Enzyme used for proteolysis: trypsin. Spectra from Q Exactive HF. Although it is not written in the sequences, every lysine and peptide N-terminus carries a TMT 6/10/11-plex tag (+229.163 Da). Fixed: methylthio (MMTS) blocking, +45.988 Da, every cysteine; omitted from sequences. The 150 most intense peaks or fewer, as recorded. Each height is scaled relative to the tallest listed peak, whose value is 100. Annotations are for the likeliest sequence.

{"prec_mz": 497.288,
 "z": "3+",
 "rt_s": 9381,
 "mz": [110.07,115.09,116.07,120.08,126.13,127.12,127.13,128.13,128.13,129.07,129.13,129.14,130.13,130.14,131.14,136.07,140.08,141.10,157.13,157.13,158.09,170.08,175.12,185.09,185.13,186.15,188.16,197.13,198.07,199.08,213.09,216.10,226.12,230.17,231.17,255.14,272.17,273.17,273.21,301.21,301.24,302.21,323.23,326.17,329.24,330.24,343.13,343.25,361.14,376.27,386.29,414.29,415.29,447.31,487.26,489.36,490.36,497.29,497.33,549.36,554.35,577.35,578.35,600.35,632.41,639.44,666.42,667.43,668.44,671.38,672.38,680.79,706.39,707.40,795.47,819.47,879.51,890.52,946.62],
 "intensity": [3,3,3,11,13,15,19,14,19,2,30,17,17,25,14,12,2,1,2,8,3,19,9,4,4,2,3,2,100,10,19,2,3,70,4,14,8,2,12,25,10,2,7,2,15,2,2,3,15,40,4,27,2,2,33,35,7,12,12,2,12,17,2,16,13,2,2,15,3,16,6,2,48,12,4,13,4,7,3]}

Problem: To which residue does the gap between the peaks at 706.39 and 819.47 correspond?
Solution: The distance between the peaks is 113.08, which fits the residue mass of leucine or isoleucine (L/I), 113.08.

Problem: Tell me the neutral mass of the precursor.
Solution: The expression (m/z − 1.00728) × 3 evaluates to 1488.842 Da.

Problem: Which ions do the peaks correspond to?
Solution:
- cleaved tag, 230.17
- b4, 706.39
- y4, 487.26
- reporter, 129.13
- b2, 414.29
- b1, 301.21
- reporter, 130.14
- reporter, 128.13
- reporter, 127.13
- reporter, 130.13
- b3, 577.35
- reporter, 129.14
- y6, 671.38
- y5, 600.35
- reporter, 127.12
- reporter, 131.14
- reporter, 128.13
- y2-NH3, 255.14
- reporter, 126.13
- b5, 819.47
- Imm-Y, 136.07
- b4 isotope, 707.40
- precursor+++, 497.29
- a1, 273.21
- y1, 175.12
- y2, 272.17
- b6, 890.52
- y6 isotope, 672.38
- a2, 386.29
- cleaved tag isotope, 231.17
- y1-NH3, 158.09
- b1 isotope, 302.21
- b2 isotope, 415.29
- b3 isotope, 578.35
- a3, 549.36
- y2 isotope, 273.17

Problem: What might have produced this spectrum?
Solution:
- AIYELAISQPR | secure, 99%

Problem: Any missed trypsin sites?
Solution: No missed sites.

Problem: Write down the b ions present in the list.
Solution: b1, b2, b3, b4, b5 and b6.

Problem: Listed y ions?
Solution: y1, y2, y4, y5 and y6.